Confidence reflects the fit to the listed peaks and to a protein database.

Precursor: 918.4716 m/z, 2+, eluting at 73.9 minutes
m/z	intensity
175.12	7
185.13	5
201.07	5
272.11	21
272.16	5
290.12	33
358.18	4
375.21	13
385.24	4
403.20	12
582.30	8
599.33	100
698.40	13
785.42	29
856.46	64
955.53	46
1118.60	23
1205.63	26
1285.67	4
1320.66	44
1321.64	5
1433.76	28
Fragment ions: 175.12 = y1+, 599.33 = y5+, 698.40 = y6+, 785.42 = y7+, 856.46 = y8+, 955.53 = y9+, 1118.60 = y10+, 1205.63 = y11+, 1320.66 = y12+, 1433.76 = y13+, 290.12 = b3+, 403.20 = b4+, 582.30 = y5-NH3+, 201.07 = b2-H2O+, 272.11 = b3-H2O+, 375.21 = a4+, 185.13 = int(AL), 272.16 = int(SAL), 385.24 = int(SALL)
Top candidate: MSALLDSYVASVPAQQR, 99%
Modifications: none
Elemental formula: C79H130N22O26S
Theoretical neutral mass: 1834.9247 Da
Precursor error: +2.1 ppm
Matched intensity: 97%
Cleavages seen: 11 of 16
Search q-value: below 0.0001

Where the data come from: The sample was taken from Microbacterium sp. Experimental condition: strain: HG3. enzyme=trypsin. The mass spectrometer used for acquisition was Q Exactive HF.